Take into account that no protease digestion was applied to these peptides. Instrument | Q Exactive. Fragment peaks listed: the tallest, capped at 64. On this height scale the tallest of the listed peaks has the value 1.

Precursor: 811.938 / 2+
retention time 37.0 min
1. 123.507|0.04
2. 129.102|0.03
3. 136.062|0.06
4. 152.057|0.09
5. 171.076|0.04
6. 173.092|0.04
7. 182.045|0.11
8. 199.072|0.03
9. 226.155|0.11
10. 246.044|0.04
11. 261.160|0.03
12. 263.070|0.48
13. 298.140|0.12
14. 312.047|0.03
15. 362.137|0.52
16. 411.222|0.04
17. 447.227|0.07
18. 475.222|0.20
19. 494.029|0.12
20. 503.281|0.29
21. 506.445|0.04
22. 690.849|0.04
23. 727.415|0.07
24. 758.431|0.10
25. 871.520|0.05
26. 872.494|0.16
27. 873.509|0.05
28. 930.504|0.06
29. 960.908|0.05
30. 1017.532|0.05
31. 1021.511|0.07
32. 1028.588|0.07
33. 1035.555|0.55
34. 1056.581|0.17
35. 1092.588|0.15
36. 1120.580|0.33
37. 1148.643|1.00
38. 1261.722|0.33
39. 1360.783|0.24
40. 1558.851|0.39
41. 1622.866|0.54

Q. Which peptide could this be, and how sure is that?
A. DM[+15.9949]VIIYNRVPKTAS
Probability correct: 99%
Next best: -

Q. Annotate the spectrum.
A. 173.092 (TA internal), 199.072 (b2-CH4SO), 226.155 (PK internal), 263.070 (b2), 298.140 (b3-CH4SO), 362.137 (b3), 411.222 (b4-CH4SO), 447.227 (a4), 475.222 (b4), 503.281 (y5), 872.494 (y8), 1021.511 (b8), 1035.555 (y9), 1056.581 (b9-CH4SO), 1092.588 (a9), 1120.580 (b9), 1148.643 (y10), 1261.722 (y11), 1360.783 (y12)

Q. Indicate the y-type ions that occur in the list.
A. y5, y8, y9, y10, y11 and y12.